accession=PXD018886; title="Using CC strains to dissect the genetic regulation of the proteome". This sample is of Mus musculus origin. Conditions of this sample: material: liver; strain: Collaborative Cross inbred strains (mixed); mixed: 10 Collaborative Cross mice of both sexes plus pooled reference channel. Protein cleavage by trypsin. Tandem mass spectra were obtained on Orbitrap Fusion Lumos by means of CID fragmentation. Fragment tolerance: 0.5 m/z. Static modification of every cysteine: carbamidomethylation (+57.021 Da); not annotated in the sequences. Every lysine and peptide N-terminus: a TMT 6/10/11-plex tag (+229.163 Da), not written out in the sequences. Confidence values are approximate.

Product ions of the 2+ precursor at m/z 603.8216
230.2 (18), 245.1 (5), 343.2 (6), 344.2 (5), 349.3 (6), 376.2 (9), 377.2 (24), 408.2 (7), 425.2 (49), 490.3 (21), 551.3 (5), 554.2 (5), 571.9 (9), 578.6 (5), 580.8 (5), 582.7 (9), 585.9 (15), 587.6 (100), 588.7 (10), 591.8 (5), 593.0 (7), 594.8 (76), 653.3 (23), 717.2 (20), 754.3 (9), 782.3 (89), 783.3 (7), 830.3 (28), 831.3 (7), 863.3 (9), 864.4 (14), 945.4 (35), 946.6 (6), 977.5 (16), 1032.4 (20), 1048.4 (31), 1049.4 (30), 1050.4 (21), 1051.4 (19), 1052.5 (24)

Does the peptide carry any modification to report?
No, there is none to report.

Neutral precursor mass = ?
It is 1205.629 Da, since (m/z − 1.00728) × 2 gives that value.

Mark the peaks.
425.2 -> y3 +YSR; 554.2 -> y4 +E; 717.2 -> y5 +Y; 830.3 -> y6 +L; 377.2 -> b1 +F; 490.3 -> b2 +L; 653.3 -> b3 +Y; 782.3 -> b4 +E; 945.4 -> b5 +Y; 1032.4 -> b6 +S; 245.1 -> y2-NH3; 408.2 -> y3-NH3; 349.3 -> a1; 754.3 -> a4; 594.8 -> precursor-H2O(2+); 783.3 -> b4 13C; 831.3 -> y6 13C; 946.6 -> b5 13C

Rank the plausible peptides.
FLYEYSR (0.99)